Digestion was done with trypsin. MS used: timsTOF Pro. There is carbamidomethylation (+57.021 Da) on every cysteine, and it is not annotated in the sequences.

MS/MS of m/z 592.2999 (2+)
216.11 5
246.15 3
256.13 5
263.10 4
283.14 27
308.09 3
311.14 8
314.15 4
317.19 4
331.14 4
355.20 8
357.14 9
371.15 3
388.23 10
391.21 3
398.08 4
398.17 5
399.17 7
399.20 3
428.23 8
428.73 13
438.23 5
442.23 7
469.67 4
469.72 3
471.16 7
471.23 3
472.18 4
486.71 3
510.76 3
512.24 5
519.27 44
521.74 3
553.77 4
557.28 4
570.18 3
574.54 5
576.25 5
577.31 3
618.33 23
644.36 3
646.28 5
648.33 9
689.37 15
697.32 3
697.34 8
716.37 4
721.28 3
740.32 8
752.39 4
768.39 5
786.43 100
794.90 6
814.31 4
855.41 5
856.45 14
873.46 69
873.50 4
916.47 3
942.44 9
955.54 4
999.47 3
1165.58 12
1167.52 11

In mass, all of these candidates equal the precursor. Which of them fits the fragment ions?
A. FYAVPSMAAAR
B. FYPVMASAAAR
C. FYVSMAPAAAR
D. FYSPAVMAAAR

D (FYSPAVMAAAR). The b and y ion matches total 6 for A, 5 for B, 5 for C and 10 for D.

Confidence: firm, 99%
Matched peaks: {"y2": 246.15, "int. SPA": 256.13, "a2": 283.14, "b2": 311.14, "y3": 317.19, "y4": 388.23, "b3": 398.17, "y9-H2O^2": 428.23, "y5": 519.27, "y6": 618.33, "y7": 689.37, "y8": 786.43, "y9": 873.46}